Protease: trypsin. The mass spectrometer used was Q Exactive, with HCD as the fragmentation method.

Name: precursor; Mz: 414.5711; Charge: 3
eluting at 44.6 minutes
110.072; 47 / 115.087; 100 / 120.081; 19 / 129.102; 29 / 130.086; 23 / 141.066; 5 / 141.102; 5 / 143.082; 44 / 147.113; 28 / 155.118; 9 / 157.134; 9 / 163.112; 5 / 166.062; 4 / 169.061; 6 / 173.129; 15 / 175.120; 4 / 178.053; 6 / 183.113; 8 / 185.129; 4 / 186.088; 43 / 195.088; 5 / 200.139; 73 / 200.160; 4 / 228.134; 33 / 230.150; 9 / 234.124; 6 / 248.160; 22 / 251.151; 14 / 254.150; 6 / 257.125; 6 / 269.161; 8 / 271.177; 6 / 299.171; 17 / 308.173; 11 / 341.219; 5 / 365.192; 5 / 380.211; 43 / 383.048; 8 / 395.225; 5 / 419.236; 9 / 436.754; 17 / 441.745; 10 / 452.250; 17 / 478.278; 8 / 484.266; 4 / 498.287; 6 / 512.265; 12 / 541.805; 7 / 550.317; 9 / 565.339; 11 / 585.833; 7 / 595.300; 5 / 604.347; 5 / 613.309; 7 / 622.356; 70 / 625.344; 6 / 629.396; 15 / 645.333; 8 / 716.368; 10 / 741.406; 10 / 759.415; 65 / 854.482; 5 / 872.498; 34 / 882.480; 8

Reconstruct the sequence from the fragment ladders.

Precursor at m/z 414.5711 and 3+, hence neutral mass 1240.691 Da.

Starting from water plus a proton (19.018), the y series reads from the C-terminus:
y1 147.113: +128.095 = K
y2 248.160: +101.047 = T
y3 395.225: +147.065 = F
y4 452.250: +57.025 = G
y5 565.339: +113.089 = L/I
y6 622.356: +57.017 = G
y7 759.415: +137.059 = H
y8 872.498: +113.083 = L/I
From the final y ion to the whole peptide (MH+): 369.20 = an unread stretch

b ions in order from the N-terminus, measured from a proton (1.007):
b2 143.082: +142.075 = a gap consistent with A + A
b3 257.125: +114.043 = N

Across the two ladders, b 257.125 to the complement of y 872.498: 113.08 = L/I

Reading, N- to C-terminus: (142.075 Da)NLLHGLGFTK (unresolved stretches are given as masses). I and L are not distinguished.

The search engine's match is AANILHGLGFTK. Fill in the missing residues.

AA accounts for the 142.075 gap (calc. 142.074).
Its calculated mass is 1240.693 Da, and the precursor gives 1240.691.

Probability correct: 0.99
Annotated peaks:
m/z 110.072: immonium H
m/z 115.087: a2
m/z 120.081: immonium F
m/z 129.102: y1-H2O
m/z 130.086: y1-NH3
m/z 143.082: b2
m/z 147.113: y1
m/z 186.088: internal AN
m/z 195.088: internal HG
m/z 200.139: internal NI-CO
m/z 228.134: internal NI
m/z 230.150: y2-H2O
m/z 248.160: y2
m/z 251.151: internal LH
m/z 257.125: b3
m/z 299.171: internal ANI
m/z 308.173: internal LHG
m/z 341.219: internal NIL
m/z 365.192: internal HGLG
m/z 380.211: y7(2+)
m/z 395.225: y3
m/z 436.754: y8(2+)
m/z 452.250: y4
m/z 478.278: internal NILH
m/z 541.805: y10-NH3(2+)
m/z 550.317: y10(2+)
m/z 565.339: y5
m/z 585.833: y11(2+)
m/z 604.347: y6-H2O
m/z 622.356: y6
m/z 741.406: y7-H2O
m/z 759.415: y7
m/z 854.482: y8-H2O
m/z 872.498: y8